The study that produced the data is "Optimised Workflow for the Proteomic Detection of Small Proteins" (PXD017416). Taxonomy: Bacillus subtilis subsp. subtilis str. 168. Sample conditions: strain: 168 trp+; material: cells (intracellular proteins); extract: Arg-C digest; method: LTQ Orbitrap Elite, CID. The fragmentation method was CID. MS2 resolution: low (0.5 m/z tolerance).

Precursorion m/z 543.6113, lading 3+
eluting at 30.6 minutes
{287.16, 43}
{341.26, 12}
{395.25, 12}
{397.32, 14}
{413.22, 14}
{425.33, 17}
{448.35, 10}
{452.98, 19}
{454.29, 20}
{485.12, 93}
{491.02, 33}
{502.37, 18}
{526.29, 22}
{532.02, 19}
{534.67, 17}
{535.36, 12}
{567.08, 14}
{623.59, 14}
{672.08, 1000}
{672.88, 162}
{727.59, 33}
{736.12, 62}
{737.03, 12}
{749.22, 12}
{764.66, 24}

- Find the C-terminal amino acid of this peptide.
  Arginine, R.

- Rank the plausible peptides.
  TGQPLEVIERDTDR
Assignment confidence: high, 99%

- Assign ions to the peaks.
  287.16 -> b3; 485.12 -> y12-H2O³⁺; 491.02 -> y12³⁺; 672.08 -> y11²⁺; 736.12 -> y12²⁺; 764.66 -> y13²⁺

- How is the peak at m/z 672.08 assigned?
  The ion y11²⁺ gives the peak at m/z 672.08; it corresponds to the last 11 residues (PLEVIERDTDR), charge 2+.

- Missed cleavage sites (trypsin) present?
  1, after R10.

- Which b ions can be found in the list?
  b3.